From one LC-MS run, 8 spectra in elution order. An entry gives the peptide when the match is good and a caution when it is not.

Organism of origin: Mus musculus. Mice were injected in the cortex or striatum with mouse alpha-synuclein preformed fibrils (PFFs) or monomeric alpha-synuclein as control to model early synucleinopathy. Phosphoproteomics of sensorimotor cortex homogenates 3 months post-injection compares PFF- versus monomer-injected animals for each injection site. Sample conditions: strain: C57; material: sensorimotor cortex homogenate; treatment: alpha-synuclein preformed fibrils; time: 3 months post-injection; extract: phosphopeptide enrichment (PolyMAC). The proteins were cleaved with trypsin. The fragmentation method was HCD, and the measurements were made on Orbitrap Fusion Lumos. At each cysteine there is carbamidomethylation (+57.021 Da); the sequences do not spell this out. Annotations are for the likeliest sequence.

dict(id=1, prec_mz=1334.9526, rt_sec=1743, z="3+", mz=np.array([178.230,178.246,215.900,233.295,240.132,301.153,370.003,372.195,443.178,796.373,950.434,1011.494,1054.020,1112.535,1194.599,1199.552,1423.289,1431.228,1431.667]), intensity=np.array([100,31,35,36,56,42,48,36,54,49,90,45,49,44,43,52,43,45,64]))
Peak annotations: no ion series assigned
Match: no reliable match
Measured neutral mass: 4001.836 Da

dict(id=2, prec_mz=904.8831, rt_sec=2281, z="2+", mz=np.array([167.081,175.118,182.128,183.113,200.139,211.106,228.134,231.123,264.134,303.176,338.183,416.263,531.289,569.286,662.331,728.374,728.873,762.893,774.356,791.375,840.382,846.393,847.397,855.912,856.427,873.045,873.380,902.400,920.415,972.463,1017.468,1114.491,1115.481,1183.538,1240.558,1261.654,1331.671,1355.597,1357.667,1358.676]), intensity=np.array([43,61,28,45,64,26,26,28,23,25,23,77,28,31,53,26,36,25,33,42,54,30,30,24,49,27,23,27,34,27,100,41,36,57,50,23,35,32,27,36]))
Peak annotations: no ion series assigned
Match: none found
Measured neutral mass: 1807.752 Da

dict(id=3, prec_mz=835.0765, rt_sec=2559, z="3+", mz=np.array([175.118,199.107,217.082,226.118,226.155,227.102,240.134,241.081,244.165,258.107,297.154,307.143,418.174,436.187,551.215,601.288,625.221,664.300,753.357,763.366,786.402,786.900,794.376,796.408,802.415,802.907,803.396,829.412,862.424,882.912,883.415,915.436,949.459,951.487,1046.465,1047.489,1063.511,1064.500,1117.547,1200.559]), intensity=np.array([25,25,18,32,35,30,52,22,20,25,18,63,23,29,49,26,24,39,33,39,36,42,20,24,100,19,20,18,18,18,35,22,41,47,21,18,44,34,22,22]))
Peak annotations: no ion series assigned
Match: none found
Measured neutral mass: 2502.208 Da

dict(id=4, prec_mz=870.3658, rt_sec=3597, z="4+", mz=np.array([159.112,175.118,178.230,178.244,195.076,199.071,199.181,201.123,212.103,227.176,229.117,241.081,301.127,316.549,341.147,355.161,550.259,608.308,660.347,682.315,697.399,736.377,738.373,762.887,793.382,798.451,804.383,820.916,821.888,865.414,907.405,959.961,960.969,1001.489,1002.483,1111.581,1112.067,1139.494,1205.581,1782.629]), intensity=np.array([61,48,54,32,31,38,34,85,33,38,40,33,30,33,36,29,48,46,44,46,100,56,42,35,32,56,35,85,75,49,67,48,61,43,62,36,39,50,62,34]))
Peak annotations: no ion series assigned
Match: no peptide assigned
Measured neutral mass: 3477.434 Da

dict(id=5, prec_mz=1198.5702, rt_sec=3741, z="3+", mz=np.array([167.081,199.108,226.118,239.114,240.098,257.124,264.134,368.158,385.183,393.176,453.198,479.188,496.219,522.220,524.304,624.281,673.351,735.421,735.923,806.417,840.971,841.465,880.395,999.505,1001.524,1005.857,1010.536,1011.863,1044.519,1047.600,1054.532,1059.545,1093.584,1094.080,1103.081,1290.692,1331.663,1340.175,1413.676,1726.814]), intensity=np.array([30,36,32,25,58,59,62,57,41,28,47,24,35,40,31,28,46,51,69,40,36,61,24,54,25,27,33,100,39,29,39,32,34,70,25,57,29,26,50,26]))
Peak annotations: no ion series assigned
Match: unidentified
Measured neutral mass: 3592.689 Da

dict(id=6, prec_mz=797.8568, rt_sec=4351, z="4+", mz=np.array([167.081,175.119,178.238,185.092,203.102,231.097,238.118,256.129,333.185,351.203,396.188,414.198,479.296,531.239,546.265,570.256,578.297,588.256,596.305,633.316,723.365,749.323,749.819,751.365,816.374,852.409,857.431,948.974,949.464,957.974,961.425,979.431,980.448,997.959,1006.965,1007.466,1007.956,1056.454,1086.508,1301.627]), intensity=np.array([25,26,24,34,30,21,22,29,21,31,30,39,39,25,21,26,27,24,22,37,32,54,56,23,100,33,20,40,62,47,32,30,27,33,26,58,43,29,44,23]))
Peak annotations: 351.203 y3 +GFK, 479.296 y4 +K, 723.365 y6 +ED, 852.409 y7 +E, 231.097 b2 +TE, 531.239 b5 +ATQ, 588.256 b6 +G, 816.374 b8 +LD, 979.431 b9 +Y, 1006.965 y19-H3PO4²⁺, 570.256 b6-H2O, 961.425 b9-H2O, 203.102 a2, 414.198 int(QGLD), 1007.466 y19-H3PO4²⁺ M+1
Match: TEATQGLDYVPS(+79.97)AGTIS(+79.97)PTSSLEEDKGFK [very low]; else TEATQGLDYVPSAGTIS(+79.97)PTS(+79.97)SLEEDKGFK [very low]; else TEATQGLDYVPSAGTIS(+79.97)PTSS(+79.97)LEEDKGFK [very low]; else TEATQGLDYVPSAGT(+79.97)IS(+79.97)PTSSLEEDKGFK [very low]
The site of the modification is ambiguous.
Measured neutral mass: 3187.398 Da

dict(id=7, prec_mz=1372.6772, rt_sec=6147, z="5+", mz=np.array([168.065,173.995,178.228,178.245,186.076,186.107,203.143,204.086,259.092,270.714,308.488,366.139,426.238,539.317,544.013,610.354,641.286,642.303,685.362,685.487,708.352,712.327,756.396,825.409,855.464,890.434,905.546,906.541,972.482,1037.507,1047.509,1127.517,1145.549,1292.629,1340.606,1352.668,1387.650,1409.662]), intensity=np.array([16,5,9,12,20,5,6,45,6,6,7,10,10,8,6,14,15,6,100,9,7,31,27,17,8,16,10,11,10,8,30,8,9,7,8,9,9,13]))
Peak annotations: no ion series assigned
Match: not identified
Measured neutral mass: 6858.350 Da

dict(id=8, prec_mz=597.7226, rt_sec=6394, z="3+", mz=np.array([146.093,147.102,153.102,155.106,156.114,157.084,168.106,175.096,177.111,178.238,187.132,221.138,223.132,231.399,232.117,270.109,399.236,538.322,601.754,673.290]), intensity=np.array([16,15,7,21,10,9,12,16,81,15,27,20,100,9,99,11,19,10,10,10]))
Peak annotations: no ion series assigned
Match: no peptide assigned
Measured neutral mass: 1790.146 Da